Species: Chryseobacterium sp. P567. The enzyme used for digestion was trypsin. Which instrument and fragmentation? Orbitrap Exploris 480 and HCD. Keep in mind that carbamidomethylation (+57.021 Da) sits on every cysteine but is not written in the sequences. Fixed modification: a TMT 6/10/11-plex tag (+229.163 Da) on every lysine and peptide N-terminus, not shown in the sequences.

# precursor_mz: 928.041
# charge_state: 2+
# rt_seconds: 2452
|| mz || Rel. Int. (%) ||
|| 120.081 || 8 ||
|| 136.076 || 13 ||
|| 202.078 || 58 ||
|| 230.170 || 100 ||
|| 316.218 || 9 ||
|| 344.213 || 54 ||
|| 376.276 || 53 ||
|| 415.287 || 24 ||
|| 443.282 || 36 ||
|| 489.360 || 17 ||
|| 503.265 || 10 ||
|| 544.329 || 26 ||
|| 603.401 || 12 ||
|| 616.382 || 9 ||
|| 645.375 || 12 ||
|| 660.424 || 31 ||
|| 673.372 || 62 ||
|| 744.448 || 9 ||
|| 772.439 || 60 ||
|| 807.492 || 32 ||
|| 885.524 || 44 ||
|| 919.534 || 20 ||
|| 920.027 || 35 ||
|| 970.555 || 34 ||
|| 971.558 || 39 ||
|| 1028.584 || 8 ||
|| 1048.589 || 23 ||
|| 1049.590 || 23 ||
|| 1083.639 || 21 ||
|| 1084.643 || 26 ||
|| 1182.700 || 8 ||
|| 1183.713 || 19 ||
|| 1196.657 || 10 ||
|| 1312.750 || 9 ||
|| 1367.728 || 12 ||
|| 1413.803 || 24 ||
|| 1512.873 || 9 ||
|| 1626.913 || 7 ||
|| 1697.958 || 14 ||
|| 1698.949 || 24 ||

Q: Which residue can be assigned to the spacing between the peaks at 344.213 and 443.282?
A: Delta = 99.069; match: valine (V) (residue mass 99.068).

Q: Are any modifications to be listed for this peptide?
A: No.

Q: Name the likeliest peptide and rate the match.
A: NVTEVIYFGNLK
How sure: 99%

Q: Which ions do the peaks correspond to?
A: 120.081 immonium F | 136.076 immonium Y | 230.170 cleaved tag | 316.218 a1 | 344.213 b1 | 376.276 y1 | 415.287 a2 | 443.282 b2 | 489.360 y2 | 544.329 b3 | 603.401 y3 | 645.375 a4 | 660.424 y4 | 673.372 b4 | 744.448 a5 | 772.439 b5 | 807.492 y5 | 885.524 b6 | 919.534 precursor-NH3++ | 970.555 y6 | 971.558 y6 M+1 | 1048.589 b7 | 1049.590 b7 M+1 | 1083.639 y7 | 1084.643 y7 M+1 | 1182.700 y8

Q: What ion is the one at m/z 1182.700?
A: m/z 1182.700 = y8; the last 8 residues (VIYFGNLK), charge 1+.

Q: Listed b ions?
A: b1, b2, b3, b4, b5, b6 and b7.

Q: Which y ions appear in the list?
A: y1, y2, y3, y4, y5, y6, y7 and y8.

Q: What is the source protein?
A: TerD family protein (EG352_19455, A0A1Z3W8A6, Chryseobacterium indologenes), residues 60 to 71 (other genes whose proteins hold it: 2).